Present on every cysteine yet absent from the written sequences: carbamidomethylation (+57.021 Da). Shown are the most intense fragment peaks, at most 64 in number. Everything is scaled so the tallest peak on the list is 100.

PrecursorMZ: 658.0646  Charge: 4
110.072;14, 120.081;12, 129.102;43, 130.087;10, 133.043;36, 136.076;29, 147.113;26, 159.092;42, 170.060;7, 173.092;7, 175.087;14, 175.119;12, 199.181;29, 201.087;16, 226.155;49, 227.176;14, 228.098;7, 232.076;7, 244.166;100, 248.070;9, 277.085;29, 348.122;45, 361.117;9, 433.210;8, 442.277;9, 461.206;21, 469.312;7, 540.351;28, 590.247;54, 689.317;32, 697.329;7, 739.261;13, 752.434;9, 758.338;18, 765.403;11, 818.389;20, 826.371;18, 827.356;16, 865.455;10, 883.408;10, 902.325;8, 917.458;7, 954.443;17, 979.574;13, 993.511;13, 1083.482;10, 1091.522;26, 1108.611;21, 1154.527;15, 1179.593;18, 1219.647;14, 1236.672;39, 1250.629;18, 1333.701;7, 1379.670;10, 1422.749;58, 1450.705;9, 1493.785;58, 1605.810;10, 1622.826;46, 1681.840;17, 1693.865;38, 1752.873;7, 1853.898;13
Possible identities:
  M[Oxidation]EAIEVSCAEAWQEARPDAPKPK, probability 0.99
PTMs: oxidation on M1; Theoretical neutral mass: 2628.2312 Da; Mass error: -0.7 ppm; Bonds covered: 18 of 22; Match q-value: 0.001
Fragment assignments: 244.166 (y2), 1422.749 (y12), 1493.785 (y13), 590.247 (b5), 226.155 (y2-H2O), 1622.826 (y14), 348.122 (b3), 129.102 (y1-H2O), 159.092 (imm(W)), 1236.672 (y11), 1693.865 (y15), 133.043 (imm(C(cam))), 689.317 (b6), 277.085 (b2), 540.351 (y5), 147.113 (y1), 461.206 (b4), 1108.611 (y10), 758.338 (b7-H2O), 201.087 (internal EA), 1219.647 (y11-NH3), 1853.898 (y16), 979.574 (y9), 1605.810 (y14-NH3), 130.087 (y1-NH3), 752.434 (y7), 248.070 (internal SC), 361.117 (internal CAE), 433.210 (a4), 232.076 (internal CA), 469.312 (y4), 173.092 (internal EA-CO)

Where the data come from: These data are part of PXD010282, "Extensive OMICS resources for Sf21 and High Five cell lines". Species listed for the study: Spodoptera frugiperda and Trichoplusia ni. Sample details: strain: Sf21; material: cells; extract: tryptic peptides, high pH reversed-phase prefractionated; method: MaxQuant Andromeda peak list, HCD FTMS. Peptides were generated by digestion with trypsin. These are deconvoluted peaks, so an ion of higher charge, the precursor included, can appear at its 1+ m/z.